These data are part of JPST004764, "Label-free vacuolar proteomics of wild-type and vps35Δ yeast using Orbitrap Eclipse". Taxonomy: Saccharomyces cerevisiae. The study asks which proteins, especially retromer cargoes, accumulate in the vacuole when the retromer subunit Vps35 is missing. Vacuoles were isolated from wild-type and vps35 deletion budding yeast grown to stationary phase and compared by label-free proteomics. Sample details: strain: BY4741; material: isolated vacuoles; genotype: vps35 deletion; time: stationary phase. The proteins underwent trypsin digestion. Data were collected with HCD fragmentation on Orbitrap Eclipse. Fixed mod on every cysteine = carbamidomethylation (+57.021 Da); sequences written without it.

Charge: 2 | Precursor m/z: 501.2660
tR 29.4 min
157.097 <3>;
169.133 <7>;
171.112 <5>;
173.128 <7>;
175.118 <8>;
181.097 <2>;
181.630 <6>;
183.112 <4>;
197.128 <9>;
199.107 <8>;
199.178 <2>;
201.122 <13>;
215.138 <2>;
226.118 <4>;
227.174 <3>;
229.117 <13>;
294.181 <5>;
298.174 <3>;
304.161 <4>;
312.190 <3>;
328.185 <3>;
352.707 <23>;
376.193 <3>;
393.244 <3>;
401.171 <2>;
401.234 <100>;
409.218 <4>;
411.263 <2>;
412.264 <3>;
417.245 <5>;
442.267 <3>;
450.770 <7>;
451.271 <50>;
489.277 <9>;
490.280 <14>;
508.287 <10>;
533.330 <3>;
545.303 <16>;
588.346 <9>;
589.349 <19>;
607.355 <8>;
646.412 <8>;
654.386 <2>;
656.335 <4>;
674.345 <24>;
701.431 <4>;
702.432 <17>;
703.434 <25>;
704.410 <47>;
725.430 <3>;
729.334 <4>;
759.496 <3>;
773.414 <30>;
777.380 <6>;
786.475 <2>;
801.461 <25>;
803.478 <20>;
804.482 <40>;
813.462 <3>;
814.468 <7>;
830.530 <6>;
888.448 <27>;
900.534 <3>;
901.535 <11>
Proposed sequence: LDVEQLER (very strong, 99%)
Mods: none
Formula: C42H72N12O16
Monoisotopic mass: 1000.5189 Da
Mass error: -1.5 ppm
Protein: N-glycosylation protein EOS1 (EOS1, P53938)
Organism: Saccharomyces cerevisiae
Observed mass: 1000.517 Da
Stretches of unproven order: none
Fragment annotation: 175.118: y1; 201.122: a2; 229.117: b2; 304.161: y2; 328.185: b3; 417.245: y3; 545.303: y4; 656.335: y5-18; 674.345: y5; 773.414: y6; 888.448: y7
Likely interfering peptide: VPTLVINSR [z=2] - 197.128: b2; 298.174: b3; 376.193: y3; 489.277: y4; 588.346: y5; 701.431: y6